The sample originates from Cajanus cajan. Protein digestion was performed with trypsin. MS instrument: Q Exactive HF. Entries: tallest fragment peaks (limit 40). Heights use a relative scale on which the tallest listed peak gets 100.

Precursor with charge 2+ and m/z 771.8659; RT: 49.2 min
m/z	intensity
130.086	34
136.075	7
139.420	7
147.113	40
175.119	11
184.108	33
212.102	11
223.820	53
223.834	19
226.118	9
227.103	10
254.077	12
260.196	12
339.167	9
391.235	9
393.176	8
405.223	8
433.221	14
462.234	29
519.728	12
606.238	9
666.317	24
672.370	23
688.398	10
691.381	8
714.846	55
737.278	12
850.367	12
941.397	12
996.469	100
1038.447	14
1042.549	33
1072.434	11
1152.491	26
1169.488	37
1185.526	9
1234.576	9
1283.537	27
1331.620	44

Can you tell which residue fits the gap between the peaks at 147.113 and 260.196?
For a gap of 113.083, the match is leucine or isoleucine (L/I), with residue mass 113.084.

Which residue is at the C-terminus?
Residue: lysine (K).

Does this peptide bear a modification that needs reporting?
None.

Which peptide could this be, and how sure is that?
NPPTHPSYEEMIK
P(correct): 0.99

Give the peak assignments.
[(147.113, "y1"), (260.196, "y2"), (391.235, "y3"), (996.469, "y8"), (1234.576, "y10"), (1331.620, "y11"), (666.317, "y11^2"), (714.846, "y12^2"), (212.102, "b2"), (1152.491, "b10"), (1283.537, "b11"), (130.086, "y1-NH3"), (393.176, "b4-NH3"), (184.108, "a2"), (433.221, "int(PPTH)"), (606.238, "int(PSYEE)"), (737.278, "int(PSYEEM)"), (136.075, "immonium Y")]

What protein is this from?
Histone H1.2 (KK1_029070, A0A151S378), residues 51 to 63.

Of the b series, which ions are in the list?
b2, b10 and b11.

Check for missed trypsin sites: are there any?
Missed cleavages: none.

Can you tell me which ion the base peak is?
For m/z 996.469, the assignment is y8: the last 8 residues (PSYEEMIK), charge 1+.